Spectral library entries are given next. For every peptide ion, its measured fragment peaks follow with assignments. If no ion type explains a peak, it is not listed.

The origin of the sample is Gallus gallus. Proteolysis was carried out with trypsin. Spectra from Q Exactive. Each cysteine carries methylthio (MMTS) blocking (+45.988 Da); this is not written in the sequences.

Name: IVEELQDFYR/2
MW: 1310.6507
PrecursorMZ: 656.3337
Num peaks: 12
102.055 47 imm(E)
120.079 63 imm(F)
136.076 999 imm(Y)
175.119 81 y1
485.252 63 y3
600.280 43 y4
728.338 74 y5
841.420 83 y6
970.464 82 y7
1081.495 44 y8-H2O
1099.505 261 y8
1198.573 48 y9
Estimated confidence: very strong

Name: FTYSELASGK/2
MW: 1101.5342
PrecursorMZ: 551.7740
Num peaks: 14
102.056 138 imm(E)
120.081 999 imm(F)
136.076 606 imm(Y)
147.112 224 y1
204.134 95 y2
221.129 309 a2
231.111 128 b2-H2O
249.122 186 b2
291.166 165 y3
380.147 41 int YSE
475.287 99 y5
691.362 218 y7
854.426 219 y8
955.475 106 y9
Estimated confidence: very strong

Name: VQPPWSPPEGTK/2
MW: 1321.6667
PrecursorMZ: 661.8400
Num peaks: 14
101.071 163 imm(Q)
130.085 154 y1-NH3
147.113 184 y1
228.135 138 b2
248.160 36 y2
305.182 81 y3
468.225 59 int PPWS
499.748 236 y9^2
539.279 56 y10-H2O^2
548.278 999 y10^2
628.334 209 y6
715.358 111 y7
998.485 126 y9
1095.550 302 y10
Estimated confidence: very strong

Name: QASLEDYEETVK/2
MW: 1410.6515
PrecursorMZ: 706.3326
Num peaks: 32
136.076 391 imm(Y)
147.113 579 y1
172.110 802 a2
173.129 535 int SL-CO
182.092 439 b2-H2O
200.104 592 b2
201.125 179 int SL
246.180 283 y2
265.119 173 int YE-CO
269.123 321 b3-H2O
287.135 167 b3
293.114 112 int YE
347.227 376 y3
383.193 147 b4-NH3
458.259 113 y4-H2O
476.273 334 y4
511.250 117 b5-H2O
537.184 112 int EDYE
605.312 292 y5
626.276 238 b6-H2O
697.328 958 p-H2O^2
768.373 485 y6
789.342 111 b7-H2O
883.404 820 y7
918.375 148 b8-H2O
994.435 301 y8-H2O
1012.446 999 y8
1047.425 178 b9-H2O
1125.529 235 y9
1148.467 152 b10-H2O
1212.563 746 y10
1283.599 139 y11
Estimated confidence: very strong

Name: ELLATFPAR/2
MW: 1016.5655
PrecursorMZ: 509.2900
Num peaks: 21
102.055 119 a1
120.081 129 imm(F)
215.139 999 a2
225.125 141 b2-H2O
229.131 28 y2-NH3
243.134 481 b2
268.165 55 int LAT-H2O
286.177 32 int LAT
322.679 53 y6-H2O^2
326.182 333 y3-NH3
338.204 187 b3-H2O
343.209 378 y3
356.218 53 b3
473.251 52 y4-NH3
490.278 341 y4
573.314 24 y5-H2O
591.326 741 y5
644.350 123 y6-H2O
662.362 960 y6
757.434 55 y7-H2O
775.447 651 y7
Estimated confidence: very strong

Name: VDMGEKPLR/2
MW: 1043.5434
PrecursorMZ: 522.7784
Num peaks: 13
102.054 207 imm(E)
104.053 536 imm(M)
175.119 565 y1
187.105 459 a2
350.211 373 y6^2
385.256 578 y3
415.731 922 y7^2
473.242 650 y8^2
513.347 440 y4
642.386 184 y5
699.415 999 y6
830.454 630 y7
945.482 467 y8
Estimated confidence: very strong